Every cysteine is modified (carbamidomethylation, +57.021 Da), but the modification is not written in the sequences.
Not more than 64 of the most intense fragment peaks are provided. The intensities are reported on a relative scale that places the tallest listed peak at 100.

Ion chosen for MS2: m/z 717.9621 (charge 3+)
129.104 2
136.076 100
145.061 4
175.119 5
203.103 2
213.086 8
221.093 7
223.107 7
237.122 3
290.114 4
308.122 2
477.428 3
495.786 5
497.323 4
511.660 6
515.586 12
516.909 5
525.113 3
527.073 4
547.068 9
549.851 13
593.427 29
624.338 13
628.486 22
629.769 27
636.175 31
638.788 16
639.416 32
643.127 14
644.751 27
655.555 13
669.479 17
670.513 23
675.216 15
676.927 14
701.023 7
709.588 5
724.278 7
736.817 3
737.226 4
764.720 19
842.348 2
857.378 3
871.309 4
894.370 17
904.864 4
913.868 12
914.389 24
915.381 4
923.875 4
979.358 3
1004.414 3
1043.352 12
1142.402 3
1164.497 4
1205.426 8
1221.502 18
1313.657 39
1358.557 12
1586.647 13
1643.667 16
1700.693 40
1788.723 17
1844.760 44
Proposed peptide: GSYGSGGGGGGHGSYGSGSSSGGYR
Confidence: near certain, 99%
Elemental formula: C86H122N30O36 | Calculated mass: 2150.8638 Da | Precursor mass error: +0.3 ppm | Matched intensity: 38% | Backbone bonds with an ion: 13 of 24 | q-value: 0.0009 | Species: Homo sapiens | Neutral mass: 2150.864 Da
Annotated peaks:
  136.076 imm. Y
  145.061 b2+
  175.119 y1+
  290.114 b3-H2O+
  308.122 b3+
  736.817 y16++
  842.348 y20-NH3++
  857.378 y9+
  894.370 y21++
  913.868 y22-H2O++
  914.389 y10+
  1004.414 y23++
  1164.497 y12+
  1221.502 y13+
  1358.557 y14+
  1586.647 y18+
  1643.667 y19+
  1700.693 y20+
  1844.760 y22+

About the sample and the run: Sample origin: Trypanosoma brucei. Recorded for this sample: material: cells; time: bloodstream form. enzyme=trypsin. Mass spectrometer used: Q Exactive. Where isotope peaks gave a fragment's charge, it was converted to its singly charged m/z.